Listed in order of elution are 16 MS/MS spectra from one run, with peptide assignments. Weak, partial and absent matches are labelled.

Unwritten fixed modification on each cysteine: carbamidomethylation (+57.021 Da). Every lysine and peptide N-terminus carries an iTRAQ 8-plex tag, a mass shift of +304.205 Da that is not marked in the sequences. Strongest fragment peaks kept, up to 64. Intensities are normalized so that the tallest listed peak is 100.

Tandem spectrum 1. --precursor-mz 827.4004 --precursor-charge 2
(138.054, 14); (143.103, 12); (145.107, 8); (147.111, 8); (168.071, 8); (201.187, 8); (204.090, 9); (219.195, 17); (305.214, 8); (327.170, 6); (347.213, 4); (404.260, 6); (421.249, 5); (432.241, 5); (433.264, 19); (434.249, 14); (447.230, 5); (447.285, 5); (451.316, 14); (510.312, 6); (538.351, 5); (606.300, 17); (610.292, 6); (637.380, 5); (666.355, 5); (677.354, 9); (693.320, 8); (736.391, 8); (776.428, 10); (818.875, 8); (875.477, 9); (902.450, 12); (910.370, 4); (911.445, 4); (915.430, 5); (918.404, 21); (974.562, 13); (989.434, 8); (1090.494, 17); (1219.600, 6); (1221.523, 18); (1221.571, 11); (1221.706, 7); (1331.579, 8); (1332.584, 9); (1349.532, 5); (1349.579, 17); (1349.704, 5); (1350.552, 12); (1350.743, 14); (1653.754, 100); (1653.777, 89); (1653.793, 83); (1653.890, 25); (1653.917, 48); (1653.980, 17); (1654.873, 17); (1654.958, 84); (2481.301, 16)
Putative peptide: QMTAPEQEMER
How sure: 0.90
Matched peaks: 918.404 [y7] | 989.434 [y8] | 1090.494 [y9] | 1221.523 [y10] | 433.264 [b1] | 736.391 [b4] | 1219.600 [b8] | 818.875 [precursor-NH3++] | 1653.793 [precursor] | 305.214 [whole tag]

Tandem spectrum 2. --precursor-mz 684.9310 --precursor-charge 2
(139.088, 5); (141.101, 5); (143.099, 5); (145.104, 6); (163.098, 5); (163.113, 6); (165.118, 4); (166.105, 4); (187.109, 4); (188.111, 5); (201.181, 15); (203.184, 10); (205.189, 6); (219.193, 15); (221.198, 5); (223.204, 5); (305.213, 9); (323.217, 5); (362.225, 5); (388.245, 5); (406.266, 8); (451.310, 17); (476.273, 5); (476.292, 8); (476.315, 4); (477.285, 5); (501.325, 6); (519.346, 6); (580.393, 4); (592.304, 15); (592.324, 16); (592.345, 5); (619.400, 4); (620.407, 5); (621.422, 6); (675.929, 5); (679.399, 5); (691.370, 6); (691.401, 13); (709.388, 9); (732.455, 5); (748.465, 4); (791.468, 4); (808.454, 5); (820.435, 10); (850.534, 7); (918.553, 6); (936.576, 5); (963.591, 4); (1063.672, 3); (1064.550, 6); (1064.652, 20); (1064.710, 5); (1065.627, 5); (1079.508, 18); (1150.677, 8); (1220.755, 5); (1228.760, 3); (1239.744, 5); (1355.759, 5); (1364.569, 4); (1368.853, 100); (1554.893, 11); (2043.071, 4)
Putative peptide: TLTQGLK
How sure: 0.65
Matched peaks: 451.310 [y1] | 621.422 [y3] | 850.534 [y5] | 406.266 [b1] | 519.346 [b2] | 748.465 [b4] | 918.553 [b6] | 732.455 [y4-NH3] | 501.325 [b2-H2O] | 675.929 [precursor-H2O++] | 305.213 [whole tag]

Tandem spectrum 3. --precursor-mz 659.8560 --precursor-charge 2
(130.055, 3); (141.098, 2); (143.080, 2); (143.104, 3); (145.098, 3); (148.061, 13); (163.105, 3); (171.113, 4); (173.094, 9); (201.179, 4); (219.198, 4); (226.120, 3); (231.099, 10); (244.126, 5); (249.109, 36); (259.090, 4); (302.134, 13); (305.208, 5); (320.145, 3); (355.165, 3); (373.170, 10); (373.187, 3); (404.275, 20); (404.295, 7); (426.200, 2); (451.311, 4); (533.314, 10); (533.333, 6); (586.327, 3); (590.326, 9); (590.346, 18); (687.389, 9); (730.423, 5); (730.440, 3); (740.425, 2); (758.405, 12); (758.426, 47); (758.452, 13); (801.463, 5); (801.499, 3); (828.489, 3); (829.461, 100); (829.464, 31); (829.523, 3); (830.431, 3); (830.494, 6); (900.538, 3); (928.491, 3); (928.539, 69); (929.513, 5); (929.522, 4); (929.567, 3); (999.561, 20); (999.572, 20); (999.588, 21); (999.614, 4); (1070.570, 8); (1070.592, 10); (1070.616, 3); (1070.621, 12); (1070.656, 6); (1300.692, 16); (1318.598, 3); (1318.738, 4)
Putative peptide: VEGPAAVAATE
How sure: 0.99
Matched peaks: 148.061 [y1] | 249.109 [y2] | 320.145 [y3] | 404.275 [b1] | 533.333 [b2] | 590.346 [b3] | 687.389 [b4] | 758.426 [b5] | 829.464 [b6] | 928.539 [b7] | 999.572 [b8] | 1070.616 [b9] | 231.099 [y2-H2O] | 302.134 [y3-H2O] | 373.170 [y4-H2O] | 740.425 [b5-H2O] | 730.440 [a5] | 900.538 [a7] | 143.080 [int(AA)] | 145.098 [int(AT-CO)] | 171.113 [int(AV)] | 173.094 [int(AT)] | 226.120 [int(GPA)]

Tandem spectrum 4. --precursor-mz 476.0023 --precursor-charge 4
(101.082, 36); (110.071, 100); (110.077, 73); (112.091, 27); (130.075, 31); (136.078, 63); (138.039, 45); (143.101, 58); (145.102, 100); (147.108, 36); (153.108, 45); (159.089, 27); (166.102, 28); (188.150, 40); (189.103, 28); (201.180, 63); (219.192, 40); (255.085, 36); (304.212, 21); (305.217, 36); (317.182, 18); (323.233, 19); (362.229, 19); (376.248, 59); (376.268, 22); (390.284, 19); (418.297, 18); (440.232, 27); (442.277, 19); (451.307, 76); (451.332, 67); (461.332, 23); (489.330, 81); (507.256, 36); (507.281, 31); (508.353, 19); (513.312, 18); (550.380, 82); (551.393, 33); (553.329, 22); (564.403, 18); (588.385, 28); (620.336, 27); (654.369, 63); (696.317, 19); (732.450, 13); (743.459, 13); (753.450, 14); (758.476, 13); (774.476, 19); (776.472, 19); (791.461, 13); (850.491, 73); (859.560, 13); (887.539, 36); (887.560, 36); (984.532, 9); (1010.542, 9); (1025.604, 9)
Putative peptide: SDLVATCPVTLQHR
How sure: 0.90
Matched peaks: 440.232 [y3] | 553.329 [y4] | 654.369 [y5] | 753.450 [y6] | 850.491 [y7] | 1010.542 [y8] | 507.281 [b2] | 110.071 [imm H] | 305.217 [whole tag]

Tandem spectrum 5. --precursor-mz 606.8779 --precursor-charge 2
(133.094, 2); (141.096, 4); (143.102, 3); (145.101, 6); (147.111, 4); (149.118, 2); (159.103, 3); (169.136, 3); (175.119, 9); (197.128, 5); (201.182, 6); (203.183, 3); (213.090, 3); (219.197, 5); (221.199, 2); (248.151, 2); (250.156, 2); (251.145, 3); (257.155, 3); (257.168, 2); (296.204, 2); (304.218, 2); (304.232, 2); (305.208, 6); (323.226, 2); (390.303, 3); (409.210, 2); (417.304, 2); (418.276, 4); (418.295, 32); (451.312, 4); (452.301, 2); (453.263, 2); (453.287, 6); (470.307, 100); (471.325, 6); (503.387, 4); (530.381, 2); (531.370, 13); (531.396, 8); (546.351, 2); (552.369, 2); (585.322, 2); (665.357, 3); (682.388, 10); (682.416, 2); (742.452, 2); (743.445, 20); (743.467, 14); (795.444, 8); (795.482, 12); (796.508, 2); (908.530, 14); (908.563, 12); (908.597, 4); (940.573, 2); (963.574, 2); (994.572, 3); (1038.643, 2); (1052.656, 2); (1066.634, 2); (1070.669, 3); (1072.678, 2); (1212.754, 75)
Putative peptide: ILPDPVVR
How sure: 0.90
Matched peaks: 175.119 [y1] | 470.307 [y4] | 682.388 [y6] | 418.295 [b1] | 1038.643 [b7] | 665.357 [y6-NH3] | 390.303 [a1] | 503.387 [a2] | 1212.754 [precursor] | 197.128 [int(PV)] | 409.210 [int(PDPV)]

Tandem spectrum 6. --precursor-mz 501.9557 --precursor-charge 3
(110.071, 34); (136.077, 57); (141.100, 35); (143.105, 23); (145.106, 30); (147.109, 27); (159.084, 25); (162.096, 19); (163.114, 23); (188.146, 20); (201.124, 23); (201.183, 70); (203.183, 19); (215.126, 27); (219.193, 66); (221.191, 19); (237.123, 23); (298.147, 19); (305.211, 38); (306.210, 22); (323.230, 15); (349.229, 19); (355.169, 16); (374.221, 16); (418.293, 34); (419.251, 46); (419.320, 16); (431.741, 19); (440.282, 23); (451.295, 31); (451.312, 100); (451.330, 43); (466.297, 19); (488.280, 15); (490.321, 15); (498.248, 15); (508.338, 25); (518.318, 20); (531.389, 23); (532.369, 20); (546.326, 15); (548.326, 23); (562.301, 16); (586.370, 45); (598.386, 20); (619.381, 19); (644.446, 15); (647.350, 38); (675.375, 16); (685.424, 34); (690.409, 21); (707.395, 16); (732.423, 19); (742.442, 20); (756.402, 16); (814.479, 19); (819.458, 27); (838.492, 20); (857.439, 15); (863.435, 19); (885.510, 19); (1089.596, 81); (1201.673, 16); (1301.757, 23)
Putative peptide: NVTAEVGAAVLR
How sure: 0.99
Matched peaks: 586.370 [y6] | 685.424 [y7] | 814.479 [y8] | 885.510 [y9] | 419.251 [b1] | 518.318 [b2] | 619.381 [b3] | 690.409 [b4] | 819.458 [b5] | 490.321 [a2] | 305.211 [whole tag]

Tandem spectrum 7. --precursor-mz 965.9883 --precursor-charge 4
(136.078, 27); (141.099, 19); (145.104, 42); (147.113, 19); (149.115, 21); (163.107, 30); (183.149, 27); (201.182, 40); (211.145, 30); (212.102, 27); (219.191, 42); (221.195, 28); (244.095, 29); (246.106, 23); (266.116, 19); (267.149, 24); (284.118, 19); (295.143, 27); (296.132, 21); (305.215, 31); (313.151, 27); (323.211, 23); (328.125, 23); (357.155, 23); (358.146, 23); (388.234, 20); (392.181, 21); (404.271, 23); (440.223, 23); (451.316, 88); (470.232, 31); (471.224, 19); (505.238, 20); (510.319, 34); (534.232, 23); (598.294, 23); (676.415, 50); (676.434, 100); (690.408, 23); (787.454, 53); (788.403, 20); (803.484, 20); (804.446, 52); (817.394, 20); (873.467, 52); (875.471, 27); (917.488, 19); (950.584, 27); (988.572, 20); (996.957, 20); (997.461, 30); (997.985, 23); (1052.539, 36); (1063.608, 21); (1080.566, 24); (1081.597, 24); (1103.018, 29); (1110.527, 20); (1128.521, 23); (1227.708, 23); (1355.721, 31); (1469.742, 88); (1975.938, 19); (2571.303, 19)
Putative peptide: VREDLYFQNYMNDPDAPGGTPIMQQPQK
How sure: 0.90
Matched peaks: 451.316 [y1] | 676.434 [y3] | 1063.608 [y6] | 804.446 [b4] | 1355.721 [b8] | 1469.742 [b9] | 996.957 [b13++] | 1103.018 [b15++] | 787.454 [y4-NH3] | 1975.938 [b13-NH3] | 212.102 [int(PGG)] | 313.151 [int(PGGT)] | 392.181 [int(DLY)] | 136.078 [imm Y] | 997.461 [b13++ M+1]

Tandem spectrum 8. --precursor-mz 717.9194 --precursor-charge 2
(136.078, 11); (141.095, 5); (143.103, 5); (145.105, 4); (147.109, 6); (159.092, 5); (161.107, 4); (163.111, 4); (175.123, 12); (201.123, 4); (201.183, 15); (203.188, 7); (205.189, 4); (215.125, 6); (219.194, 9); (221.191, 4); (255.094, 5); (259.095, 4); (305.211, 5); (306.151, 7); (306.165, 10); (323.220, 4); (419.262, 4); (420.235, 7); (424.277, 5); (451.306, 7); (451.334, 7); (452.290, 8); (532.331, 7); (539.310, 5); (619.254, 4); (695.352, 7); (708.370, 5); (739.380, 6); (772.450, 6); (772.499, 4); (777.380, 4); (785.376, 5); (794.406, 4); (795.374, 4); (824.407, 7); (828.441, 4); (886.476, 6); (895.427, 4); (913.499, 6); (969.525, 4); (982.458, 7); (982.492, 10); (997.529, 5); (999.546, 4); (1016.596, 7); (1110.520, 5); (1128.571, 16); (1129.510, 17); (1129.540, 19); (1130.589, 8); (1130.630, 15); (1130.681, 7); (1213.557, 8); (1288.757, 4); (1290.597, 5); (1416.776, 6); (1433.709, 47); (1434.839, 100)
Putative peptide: NLMGLAGLSVR
How sure: 0.60
Matched peaks: 1016.596 [y10] | 419.262 [b1] | 532.331 [b2] | 886.476 [y9-NH3] | 999.546 [y10-NH3] | 1434.839 [precursor] | 305.211 [whole tag]

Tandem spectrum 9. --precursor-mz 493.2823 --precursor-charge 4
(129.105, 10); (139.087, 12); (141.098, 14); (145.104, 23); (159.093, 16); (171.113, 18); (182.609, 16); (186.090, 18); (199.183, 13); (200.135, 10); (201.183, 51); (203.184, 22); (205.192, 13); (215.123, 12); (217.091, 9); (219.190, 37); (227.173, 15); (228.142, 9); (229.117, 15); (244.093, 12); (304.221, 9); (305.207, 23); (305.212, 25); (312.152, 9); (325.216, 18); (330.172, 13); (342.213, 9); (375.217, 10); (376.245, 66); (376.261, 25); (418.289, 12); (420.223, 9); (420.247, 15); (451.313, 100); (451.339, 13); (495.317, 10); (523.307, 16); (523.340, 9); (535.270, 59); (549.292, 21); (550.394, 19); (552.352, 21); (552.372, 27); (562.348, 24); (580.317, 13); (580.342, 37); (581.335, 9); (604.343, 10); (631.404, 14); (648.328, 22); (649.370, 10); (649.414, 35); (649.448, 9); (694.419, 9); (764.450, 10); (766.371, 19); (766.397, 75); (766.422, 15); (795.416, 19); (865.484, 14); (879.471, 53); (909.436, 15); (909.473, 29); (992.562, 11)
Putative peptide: AFGADLILTDPTK
How sure: 0.99
Matched peaks: 451.313 [y1] | 552.372 [y2] | 649.414 [y3] | 325.216 [y3++] | 764.450 [y4] | 865.484 [y5] | 376.245 [b1] | 523.307 [b2] | 580.342 [b3] | 766.397 [b5] | 879.471 [b6] | 992.562 [b7] | 631.404 [y3-H2O] | 495.317 [a2] | 552.352 [a3] | 244.093 [int(GAD)] | 305.212 [whole tag]

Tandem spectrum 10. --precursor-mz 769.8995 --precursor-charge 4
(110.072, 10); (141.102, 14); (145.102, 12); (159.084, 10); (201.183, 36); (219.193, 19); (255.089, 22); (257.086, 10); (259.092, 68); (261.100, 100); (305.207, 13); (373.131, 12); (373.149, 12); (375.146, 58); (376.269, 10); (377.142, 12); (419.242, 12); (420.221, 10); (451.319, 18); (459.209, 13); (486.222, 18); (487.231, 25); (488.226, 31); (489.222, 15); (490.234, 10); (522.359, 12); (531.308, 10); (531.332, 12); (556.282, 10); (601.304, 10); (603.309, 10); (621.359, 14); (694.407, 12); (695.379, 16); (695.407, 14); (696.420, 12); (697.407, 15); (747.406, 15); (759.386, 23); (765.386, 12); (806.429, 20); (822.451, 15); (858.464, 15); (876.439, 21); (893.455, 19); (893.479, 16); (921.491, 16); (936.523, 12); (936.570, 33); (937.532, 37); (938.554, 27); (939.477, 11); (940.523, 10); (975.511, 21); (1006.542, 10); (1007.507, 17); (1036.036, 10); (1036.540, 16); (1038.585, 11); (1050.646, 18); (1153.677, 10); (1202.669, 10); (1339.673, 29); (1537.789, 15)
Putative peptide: ASASGSQLGPSEVYVHNLVTEDGLVSR
How sure: 0.90
Matched peaks: 531.332 [y5] | 876.439 [y8] | 975.511 [y9] | 1339.673 [y12] | 1007.507 [y18++] | 1036.036 [y19++] | 621.359 [b4] | 893.455 [b7] | 1006.542 [b8] | 747.406 [b6-H2O] | 765.386 [precursor-H2O++++] | 110.072 [imm H] | 1036.540 [y19++ M+1]

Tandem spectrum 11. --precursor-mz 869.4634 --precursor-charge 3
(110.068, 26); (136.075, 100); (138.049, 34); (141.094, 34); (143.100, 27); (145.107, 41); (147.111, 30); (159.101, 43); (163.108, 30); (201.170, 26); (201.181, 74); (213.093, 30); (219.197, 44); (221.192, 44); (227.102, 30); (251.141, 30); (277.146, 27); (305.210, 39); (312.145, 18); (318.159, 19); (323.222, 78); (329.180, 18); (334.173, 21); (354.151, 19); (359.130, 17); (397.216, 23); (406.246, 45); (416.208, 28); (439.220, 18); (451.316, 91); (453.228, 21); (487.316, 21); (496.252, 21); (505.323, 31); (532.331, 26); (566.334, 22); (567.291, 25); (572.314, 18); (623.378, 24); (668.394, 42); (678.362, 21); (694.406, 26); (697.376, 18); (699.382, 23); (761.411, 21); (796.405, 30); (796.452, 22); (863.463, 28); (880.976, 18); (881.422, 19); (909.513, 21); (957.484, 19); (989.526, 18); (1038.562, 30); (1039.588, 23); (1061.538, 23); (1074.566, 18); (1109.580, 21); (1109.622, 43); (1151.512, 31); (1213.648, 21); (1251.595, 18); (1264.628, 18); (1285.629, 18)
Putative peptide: TVYQIEAVFGQTGVDNEK
How sure: 0.90
Matched peaks: 451.316 [y1] | 694.406 [y3] | 505.323 [b2] | 668.394 [b3] | 796.452 [b4] | 1038.562 [b6] | 1109.622 [b7] | 487.316 [b2-H2O] | 863.463 [precursor-H2O+++] | 136.075 [imm Y]

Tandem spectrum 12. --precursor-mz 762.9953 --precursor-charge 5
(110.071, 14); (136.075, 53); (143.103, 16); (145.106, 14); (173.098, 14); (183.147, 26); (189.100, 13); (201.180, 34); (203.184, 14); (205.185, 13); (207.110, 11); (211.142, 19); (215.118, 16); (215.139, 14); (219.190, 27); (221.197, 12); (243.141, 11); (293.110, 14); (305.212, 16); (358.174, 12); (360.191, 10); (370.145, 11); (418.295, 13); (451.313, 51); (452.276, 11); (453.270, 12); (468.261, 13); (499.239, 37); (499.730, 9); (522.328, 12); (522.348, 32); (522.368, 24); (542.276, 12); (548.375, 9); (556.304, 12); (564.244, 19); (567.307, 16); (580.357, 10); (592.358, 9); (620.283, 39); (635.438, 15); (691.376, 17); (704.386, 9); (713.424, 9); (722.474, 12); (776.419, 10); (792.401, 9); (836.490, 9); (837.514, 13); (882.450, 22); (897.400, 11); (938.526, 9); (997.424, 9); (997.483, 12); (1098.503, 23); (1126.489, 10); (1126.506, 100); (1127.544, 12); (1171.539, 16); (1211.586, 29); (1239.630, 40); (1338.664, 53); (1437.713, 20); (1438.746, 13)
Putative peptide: GHGYYDELVVPIIENTAYEYELTDSLAK
How sure: 0.90
Matched peaks: 451.313 [y1] | 522.348 [y2] | 635.438 [y3] | 722.474 [y4] | 837.514 [y5] | 556.304 [b3] | 360.191 [b4++] | 882.450 [b5] | 997.483 [b6] | 499.239 [b6++] | 1126.506 [b7] | 1338.664 [b9] | 1437.713 [b10] | 453.270 [int(PIIE)] | 110.071 [imm H] | 136.075 [imm Y] | 305.212 [whole tag]

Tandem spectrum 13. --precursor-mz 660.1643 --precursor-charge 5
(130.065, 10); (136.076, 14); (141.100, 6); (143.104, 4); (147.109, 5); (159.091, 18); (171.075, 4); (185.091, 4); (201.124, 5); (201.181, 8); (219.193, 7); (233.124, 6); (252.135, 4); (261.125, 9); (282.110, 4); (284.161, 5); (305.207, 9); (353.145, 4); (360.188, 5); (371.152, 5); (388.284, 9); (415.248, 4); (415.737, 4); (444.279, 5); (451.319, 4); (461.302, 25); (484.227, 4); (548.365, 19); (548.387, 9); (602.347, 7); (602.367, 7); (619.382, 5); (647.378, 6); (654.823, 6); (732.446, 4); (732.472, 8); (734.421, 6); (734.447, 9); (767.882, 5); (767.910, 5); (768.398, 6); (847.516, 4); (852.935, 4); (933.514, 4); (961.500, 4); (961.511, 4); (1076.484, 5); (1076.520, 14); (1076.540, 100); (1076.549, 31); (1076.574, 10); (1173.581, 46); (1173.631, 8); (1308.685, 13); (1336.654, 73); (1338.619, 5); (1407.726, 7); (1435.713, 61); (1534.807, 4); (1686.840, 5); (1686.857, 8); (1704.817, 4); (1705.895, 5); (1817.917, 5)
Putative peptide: RPASNMDPYVVTSLIADTTILWKP
How sure: 0.90
Matched peaks: 548.365 [y2] | 734.447 [y3] | 847.516 [y4] | 461.302 [b1] | 415.737 [b5++] | 961.511 [b6] | 1076.549 [b7] | 1173.581 [b8] | 1336.654 [b9] | 1435.713 [b10] | 1534.807 [b11] | 767.910 [b11++] | 852.935 [b13-H2O++] | 1817.917 [b14-H2O] | 933.514 [a6] | 1407.726 [a10] | 201.124 [int(VT)] | 360.188 [int(PYV)] | 619.382 [int(WK)] | 136.076 [imm Y] | 159.091 [imm W]

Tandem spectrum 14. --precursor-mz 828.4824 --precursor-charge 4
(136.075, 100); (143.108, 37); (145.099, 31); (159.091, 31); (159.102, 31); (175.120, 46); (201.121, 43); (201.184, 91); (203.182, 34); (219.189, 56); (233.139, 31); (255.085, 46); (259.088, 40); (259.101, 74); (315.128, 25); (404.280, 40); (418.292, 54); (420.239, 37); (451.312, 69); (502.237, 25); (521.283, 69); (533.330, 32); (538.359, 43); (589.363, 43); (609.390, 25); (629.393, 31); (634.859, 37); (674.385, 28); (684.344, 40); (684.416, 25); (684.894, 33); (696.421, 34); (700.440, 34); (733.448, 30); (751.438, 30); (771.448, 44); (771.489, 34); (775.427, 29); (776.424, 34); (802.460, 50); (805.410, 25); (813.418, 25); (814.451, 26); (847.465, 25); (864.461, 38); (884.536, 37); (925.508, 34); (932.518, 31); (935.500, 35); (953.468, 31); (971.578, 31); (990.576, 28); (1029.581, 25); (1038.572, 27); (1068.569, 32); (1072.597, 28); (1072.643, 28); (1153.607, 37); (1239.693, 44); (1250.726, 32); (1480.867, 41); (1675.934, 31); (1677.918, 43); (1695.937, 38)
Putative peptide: DKLDSTVLSQPAIYVTSLAAVELLR
How sure: 0.90
Matched peaks: 175.120 [y1] | 629.393 [y5] | 700.440 [y6] | 884.536 [y8] | 971.578 [y9] | 1072.643 [y10] | 1072.597 [y20++] | 420.239 [b1] | 634.859 [b6++] | 684.416 [b7++] | 1480.867 [b8] | 1695.937 [b10] | 932.518 [b12++] | 751.438 [y14-NH3++] | 1250.726 [b6-H2O] | 136.075 [imm Y]

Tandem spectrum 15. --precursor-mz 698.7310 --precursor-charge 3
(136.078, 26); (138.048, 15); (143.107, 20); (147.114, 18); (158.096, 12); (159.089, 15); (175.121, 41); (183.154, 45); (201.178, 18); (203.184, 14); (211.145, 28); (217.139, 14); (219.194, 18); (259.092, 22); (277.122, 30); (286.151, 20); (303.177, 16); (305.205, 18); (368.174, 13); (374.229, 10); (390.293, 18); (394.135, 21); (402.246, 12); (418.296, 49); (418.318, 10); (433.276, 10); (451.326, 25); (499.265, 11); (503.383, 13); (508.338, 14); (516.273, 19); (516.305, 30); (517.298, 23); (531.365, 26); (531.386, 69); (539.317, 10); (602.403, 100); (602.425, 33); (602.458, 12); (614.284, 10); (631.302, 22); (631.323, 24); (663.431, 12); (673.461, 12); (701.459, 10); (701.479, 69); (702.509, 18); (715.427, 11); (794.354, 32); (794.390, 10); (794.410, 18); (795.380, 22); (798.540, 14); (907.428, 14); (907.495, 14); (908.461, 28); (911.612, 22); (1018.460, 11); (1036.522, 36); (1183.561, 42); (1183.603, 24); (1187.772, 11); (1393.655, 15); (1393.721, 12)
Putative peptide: LLAVPLFELYDNVQR
How sure: 0.99
Matched peaks: 175.121 [y1] | 303.177 [y2] | 402.246 [y3] | 631.323 [y5] | 794.390 [y6] | 1036.522 [y8] | 1183.561 [y9] | 1393.721 [y11] | 418.296 [b1] | 531.386 [b2] | 602.425 [b3] | 701.479 [b4] | 798.540 [b5] | 911.612 [b6] | 286.151 [y2-NH3] | 499.265 [y4-NH3] | 614.284 [y5-NH3] | 503.383 [a2] | 136.078 [imm Y]

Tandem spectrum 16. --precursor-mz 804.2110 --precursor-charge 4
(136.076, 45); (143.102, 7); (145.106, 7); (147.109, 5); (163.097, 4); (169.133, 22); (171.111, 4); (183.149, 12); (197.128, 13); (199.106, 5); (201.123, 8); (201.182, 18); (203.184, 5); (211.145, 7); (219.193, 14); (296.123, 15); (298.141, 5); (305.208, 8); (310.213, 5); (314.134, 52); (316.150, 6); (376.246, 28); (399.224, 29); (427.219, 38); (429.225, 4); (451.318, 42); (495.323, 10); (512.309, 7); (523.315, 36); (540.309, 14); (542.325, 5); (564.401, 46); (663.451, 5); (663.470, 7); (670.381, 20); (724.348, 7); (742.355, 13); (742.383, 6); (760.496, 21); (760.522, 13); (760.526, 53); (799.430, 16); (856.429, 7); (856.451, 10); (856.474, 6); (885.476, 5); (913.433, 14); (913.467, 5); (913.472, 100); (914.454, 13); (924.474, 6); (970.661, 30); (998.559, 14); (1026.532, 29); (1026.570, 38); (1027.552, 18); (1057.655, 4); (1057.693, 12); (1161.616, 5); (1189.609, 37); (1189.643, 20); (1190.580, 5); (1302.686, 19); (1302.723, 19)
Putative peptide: AFFEGGIYLPTDIISDISPLPVLK
How sure: 0.99
Matched peaks: 451.318 [y1] | 564.401 [y2] | 663.470 [y3] | 760.522 [y4] | 970.661 [y6] | 1057.693 [y7] | 376.246 [b1] | 523.315 [b2] | 670.381 [b3] | 799.430 [b4] | 856.451 [b5] | 913.472 [b6] | 1026.570 [b7] | 1189.609 [b8] | 1302.686 [b9] | 495.323 [a2] | 885.476 [a6] | 998.559 [a7] | 169.133 [int(PV-CO)] | 171.111 [int(GI)] | 183.149 [int(LP-CO)] | 197.128 [int(PV)] | 199.106 [int(PT)] | 201.123 [int(IS)] | 211.145 [int(LP)] | 296.123 [int(PTD-H2O)] | 298.141 [int(ISD-H2O)] | 310.213 [int(LPV)] | 314.134 [int(PTD)] | 316.150 [int(ISD)] | 427.219 [int(LPTD)] | 136.076 [imm Y]

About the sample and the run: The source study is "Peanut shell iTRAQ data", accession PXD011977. Organism(s): Arachis hypogaea. The protein sample was treated with trypsin for digestion. Instrument = TripleTOF 5600.